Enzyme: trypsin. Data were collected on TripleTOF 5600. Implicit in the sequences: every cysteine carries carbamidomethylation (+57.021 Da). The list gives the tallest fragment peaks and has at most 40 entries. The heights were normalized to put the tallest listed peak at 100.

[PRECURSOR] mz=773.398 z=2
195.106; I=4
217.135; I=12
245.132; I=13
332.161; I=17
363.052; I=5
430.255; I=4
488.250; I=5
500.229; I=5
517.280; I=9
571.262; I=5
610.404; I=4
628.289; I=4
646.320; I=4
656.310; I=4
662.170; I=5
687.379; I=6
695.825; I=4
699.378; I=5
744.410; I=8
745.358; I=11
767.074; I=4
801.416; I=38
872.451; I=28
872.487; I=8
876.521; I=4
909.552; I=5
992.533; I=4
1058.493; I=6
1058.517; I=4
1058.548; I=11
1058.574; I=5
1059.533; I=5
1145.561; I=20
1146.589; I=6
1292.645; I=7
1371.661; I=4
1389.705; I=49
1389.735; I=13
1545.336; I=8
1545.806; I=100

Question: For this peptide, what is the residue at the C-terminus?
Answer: Arginine (R)

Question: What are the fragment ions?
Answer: 517.280 (y5), 687.379 (y7 +GI), 744.410 (y8 +G), 801.416 (y9 +G), 872.451 (y10 +A), 1058.548 (y11 +W), 1145.561 (y12 +S), 1292.645 (y13 +F), 1389.705 (y14 +P), 488.250 (b5), 745.358 (b7 +WA), 1371.661 (b15), 656.310 (b6-H2O), 332.161 (internal PFS)

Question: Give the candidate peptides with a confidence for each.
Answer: GVPFSWAGGGISGPTR
Confidence in the match: confident, 99%
Lower-ranked matches: none close

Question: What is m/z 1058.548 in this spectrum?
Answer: It is y11 at m/z 1058.548: the last 11 residues (WAGGGISGPTR), charge 1+.

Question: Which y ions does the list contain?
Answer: y5, y7, y8, y9, y10, y11, y12, y13 and y14.

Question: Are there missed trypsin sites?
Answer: No site was missed.